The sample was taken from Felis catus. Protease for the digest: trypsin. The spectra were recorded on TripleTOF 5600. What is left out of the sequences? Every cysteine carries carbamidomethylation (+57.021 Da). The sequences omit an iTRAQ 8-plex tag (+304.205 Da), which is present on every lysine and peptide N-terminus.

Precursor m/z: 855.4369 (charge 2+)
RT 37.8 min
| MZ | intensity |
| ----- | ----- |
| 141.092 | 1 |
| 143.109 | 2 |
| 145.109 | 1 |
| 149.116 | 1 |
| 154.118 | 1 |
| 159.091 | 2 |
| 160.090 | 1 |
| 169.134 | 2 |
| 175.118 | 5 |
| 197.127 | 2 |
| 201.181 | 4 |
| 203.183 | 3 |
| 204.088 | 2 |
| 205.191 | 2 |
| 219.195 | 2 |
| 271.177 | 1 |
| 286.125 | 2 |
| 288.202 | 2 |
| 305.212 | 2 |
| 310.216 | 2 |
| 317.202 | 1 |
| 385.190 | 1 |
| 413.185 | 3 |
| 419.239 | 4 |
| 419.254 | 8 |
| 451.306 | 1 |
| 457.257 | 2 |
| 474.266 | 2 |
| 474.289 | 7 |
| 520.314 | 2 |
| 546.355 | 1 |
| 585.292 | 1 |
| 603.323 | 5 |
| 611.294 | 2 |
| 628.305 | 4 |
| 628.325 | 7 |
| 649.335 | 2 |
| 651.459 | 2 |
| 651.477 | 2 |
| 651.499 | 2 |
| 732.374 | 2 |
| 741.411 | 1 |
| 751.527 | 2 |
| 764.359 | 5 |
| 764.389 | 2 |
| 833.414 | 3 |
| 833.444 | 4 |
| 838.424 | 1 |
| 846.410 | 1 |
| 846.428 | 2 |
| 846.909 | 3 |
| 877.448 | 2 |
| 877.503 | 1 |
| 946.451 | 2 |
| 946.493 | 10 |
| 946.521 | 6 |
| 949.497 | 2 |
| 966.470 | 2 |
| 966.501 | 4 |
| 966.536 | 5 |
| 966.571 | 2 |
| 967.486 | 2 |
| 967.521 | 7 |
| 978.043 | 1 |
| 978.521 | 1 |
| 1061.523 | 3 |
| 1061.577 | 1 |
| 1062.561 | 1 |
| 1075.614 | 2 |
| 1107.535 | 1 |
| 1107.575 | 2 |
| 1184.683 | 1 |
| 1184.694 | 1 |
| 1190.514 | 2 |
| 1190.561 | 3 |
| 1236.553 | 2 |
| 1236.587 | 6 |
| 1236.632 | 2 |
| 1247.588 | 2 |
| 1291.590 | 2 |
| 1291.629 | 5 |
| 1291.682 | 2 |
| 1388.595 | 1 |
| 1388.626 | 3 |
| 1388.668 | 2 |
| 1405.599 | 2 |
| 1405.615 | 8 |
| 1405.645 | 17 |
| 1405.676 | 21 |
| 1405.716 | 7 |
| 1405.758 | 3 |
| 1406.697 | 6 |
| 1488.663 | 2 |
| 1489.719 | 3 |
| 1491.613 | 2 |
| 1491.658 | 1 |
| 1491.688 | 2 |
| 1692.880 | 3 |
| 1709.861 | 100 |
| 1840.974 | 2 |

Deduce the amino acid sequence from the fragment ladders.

Precursor m/z 855.4369 at 2+ works out to 1708.859 Da neutral mass.

y ions: C-terminus first, starting mass water plus a proton (19.018):
y1 175.118: +156.100 = R
y2 288.202: +113.084 = L/I
y3 474.289: +186.087 = W
y4 603.323: +129.034 = E
y5 732.374: +129.051 = E
y6 833.414: +101.040 = T
y7 946.493: +113.079 = L/I
y8 1061.523: +115.030 = D
y9 1190.561: +129.038 = E
y10 1291.629: +101.068 = T
Difference between MH+ and the last y ion: 418.24 = N with the terminal +304.21

b-ion ladder, read starting at the N-terminus, from a single proton (1.007):
b1 419.254: +418.247 = N with the terminal +304.21
b3 649.335: +230.081 = possibly E + T
b4 764.359: +115.024 = D
b5 877.448: +113.089 = L/I
b7 1107.535: +230.087 = possibly E + T
b8 1236.587: +129.052 = E
Whole peptide (MH+, less water) minus the last b ion: 455.27 = a stretch that the mass alone does not identify

Answer: the peptide is NTEDLTEEWLR, with calculated mass 1708.857 Da. The ladders do not distinguish L from I.

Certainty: secure
Peak labels:
mz,ion
175.118,y1 +R
288.202,y2 +L
474.289,y3 +W
603.323,y4 +E
732.374,y5 +E
833.414,y6 +T
946.493,y7 +L
1061.523,y8 +D
1190.561,y9 +E
1291.629,y10 +T
419.254,b1 +N
649.335,b3 +TE
764.359,b4 +D
877.448,b5 +L
978.521,b6 +T
1107.535,b7 +E
1236.587,b8 +E
271.177,y2-NH3
457.257,y3-NH3
1405.645,b9-NH3
846.428,precursor-H2O^2
846.909,precursor-NH3^2
1709.861,precursor
159.091,imm(W)
305.212,tag ion